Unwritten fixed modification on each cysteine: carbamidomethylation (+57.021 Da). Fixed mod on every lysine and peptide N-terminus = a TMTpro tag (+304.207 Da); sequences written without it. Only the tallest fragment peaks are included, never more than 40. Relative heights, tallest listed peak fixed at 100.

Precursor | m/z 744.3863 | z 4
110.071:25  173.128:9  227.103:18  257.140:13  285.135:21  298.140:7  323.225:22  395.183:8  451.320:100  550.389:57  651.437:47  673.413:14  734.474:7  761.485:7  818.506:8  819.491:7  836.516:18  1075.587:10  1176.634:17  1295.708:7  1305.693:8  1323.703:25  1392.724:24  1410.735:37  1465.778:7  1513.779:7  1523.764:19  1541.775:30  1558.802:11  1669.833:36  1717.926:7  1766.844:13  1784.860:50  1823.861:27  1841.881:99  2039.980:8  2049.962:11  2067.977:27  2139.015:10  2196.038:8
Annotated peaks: y_1+ = 451.32, y_2+ = 550.39, y_3+ = 651.44, y_5+ = 836.52, y_10+ = 1305.69, b_7+ = 1075.59, b_8+ = 1176.63, b_9+ = 1323.70, b_10+ = 1410.74, b_11+ = 1541.78, b_12+ = 1669.83, b_13+ = 1784.86, b_14+ = 1841.88, b_16+ = 2067.98, b_17+ = 2139.02, b_18+ = 2196.04, y_4-H2O+ = 761.49, y_5-H2O+ = 818.51, y_5-NH3+ = 819.49, b_10-H2O+ = 1392.72, b_11-H2O+ = 1523.76, b_13-H2O+ = 1766.84, b_14-H2O+ = 1823.86, b_16-H2O+ = 2049.96, a_9+ = 1295.71, a_11+ = 1513.78, a_16+ = 2039.98, internal PE = 227.10, internal PEA = 298.14, H immonium = 110.07
Match: HFQGTSITFSMQDGPEAGQTVK
Match probability: 99%
Modified residues: only the fixed ones
Monoisotopic mass: 2973.5152 Da
Backbone bonds with an ion: 14 of 21
Source protein: Bis(5'-adenosyl)-triphosphatase (Fhit, Q9JIX3)
Residues: 72-93
Species: Rattus norvegicus

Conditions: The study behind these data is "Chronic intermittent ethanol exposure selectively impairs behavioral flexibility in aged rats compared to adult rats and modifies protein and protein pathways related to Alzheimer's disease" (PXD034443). The sample was taken from Rattus norvegicus. Young adult (8 weeks) and aged (70 weeks) rats received ethanol or water by gavage every other day ten times, then were tested for spatial memory and behavioral flexibility. Hippocampal proteomes and phosphoproteomes were compared between ethanol- and water-treated rats within each age group using TMTpro multiplexing, with one plex per age group fractionated into many runs. Enzyme used for proteolysis: trypsin. Analysis was carried out on Q Exactive HF.